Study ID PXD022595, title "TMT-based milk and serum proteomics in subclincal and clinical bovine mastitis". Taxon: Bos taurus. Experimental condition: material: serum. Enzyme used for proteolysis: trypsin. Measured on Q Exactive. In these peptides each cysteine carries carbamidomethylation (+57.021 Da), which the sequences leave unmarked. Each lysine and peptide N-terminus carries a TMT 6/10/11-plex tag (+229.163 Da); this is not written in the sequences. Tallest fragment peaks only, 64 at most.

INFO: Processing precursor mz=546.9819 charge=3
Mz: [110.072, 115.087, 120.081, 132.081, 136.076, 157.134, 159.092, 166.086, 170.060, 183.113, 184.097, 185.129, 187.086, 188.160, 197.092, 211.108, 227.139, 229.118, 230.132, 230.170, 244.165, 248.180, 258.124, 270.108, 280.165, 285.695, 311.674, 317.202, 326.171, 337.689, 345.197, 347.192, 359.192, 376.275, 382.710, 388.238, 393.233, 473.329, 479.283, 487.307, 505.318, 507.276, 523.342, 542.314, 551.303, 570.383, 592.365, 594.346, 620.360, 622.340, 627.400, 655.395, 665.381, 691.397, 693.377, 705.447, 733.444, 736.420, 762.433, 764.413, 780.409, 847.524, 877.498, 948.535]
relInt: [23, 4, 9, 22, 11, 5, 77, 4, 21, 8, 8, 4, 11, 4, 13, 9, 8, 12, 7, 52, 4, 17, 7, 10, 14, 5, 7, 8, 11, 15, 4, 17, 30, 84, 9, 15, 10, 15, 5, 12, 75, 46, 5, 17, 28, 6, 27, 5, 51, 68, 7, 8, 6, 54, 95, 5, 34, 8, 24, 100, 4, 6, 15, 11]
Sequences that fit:
1. SAYAAALAWEK [high]
Formula: C71[13C]8H121N15[15N]2O20 | Bond coverage: 10 of 10 | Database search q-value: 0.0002 | Source protein: Complement component C6 (C6, Q29RU4) | Organism: Bos taurus | Neutral mass: 1637.924 Da | Residues the ladder does not order: none
Interpreted peaks: 136.076: imm. Y; 157.134: AL-CO internal; 159.092: imm. W; 185.129: AL internal; 230.170: cleaved tag; 258.124: AW internal; 317.202: b1; 337.689: y3-NH3^2; 376.275: y1; 388.238: b2; 487.307: y2-H2O; 505.318: y2; 551.303: b3; 594.346: a4; 622.340: b4; 665.381: a5; 691.397: y3; 693.377: b5; 736.420: a6; 762.433: y4; 764.413: b6; 877.498: b7; 948.535: b8